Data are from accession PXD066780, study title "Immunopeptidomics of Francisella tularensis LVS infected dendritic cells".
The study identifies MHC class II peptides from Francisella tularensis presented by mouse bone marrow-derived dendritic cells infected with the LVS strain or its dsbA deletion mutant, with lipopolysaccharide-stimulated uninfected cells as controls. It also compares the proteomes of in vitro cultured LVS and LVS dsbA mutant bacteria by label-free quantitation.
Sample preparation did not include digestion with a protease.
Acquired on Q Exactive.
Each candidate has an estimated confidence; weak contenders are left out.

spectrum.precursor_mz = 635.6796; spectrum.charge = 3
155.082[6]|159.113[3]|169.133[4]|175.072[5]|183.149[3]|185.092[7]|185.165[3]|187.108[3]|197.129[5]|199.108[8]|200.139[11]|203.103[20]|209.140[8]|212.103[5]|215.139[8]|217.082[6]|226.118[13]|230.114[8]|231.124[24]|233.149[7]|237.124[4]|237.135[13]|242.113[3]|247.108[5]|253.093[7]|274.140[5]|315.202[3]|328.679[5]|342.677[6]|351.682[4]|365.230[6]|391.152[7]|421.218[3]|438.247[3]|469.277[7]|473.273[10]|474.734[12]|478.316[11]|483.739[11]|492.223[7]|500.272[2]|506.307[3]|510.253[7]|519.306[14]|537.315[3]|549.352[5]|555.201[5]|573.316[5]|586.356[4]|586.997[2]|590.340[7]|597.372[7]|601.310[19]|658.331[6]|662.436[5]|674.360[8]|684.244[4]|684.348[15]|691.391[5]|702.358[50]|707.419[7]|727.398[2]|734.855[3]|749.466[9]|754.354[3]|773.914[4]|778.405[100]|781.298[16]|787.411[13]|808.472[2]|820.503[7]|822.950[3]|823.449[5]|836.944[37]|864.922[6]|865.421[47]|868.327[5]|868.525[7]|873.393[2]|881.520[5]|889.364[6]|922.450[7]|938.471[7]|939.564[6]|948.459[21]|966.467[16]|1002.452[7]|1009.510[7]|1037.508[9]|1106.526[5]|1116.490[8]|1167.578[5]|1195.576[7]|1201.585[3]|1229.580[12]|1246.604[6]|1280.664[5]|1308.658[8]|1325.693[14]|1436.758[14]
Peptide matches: {"[Gln->pyro-Glu]-QLRGYTYTASAIKHVIT": "near certain"}
Theoretical neutral mass: 1904.0156 Da | Cleavages seen: 11 of 16 | Taxon: Mus musculus | Order not fixed by the main ion series: Q1-G4, S10-A11, I16-T17
Peak annotations:
778.41 b14-H2O 2+
702.36 b6
865.42 b7
836.94 b15 2+
948.46 b8-H2O
601.31 b5
966.47 b8
684.35 b6-H2O
1436.76 b13
787.41 b14 2+
237.14 int. HV
474.73 b8-H2O 2+
483.74 b8 2+
478.32 int. IKHV
1037.51 b9
674.36 a6
209.14 int. HV-CO
215.14 y2-H2O
1308.66 b12
230.11 int. ASA
469.28 y4
1195.58 b11
1009.51 a9
597.37 y5
233.15 y2
868.53 y8
938.47 a8
510.25 b9-H2O 2+
939.56 y9
365.23 int. KHV
342.68 b6-H2O 2+
212.10 int. ASA-H2O
1106.53 b10-H2O
1167.58 a11
197.13 a2
573.32 a5
1280.66 a12
351.68 b6 2+
421.22 b4-NH3
438.25 b4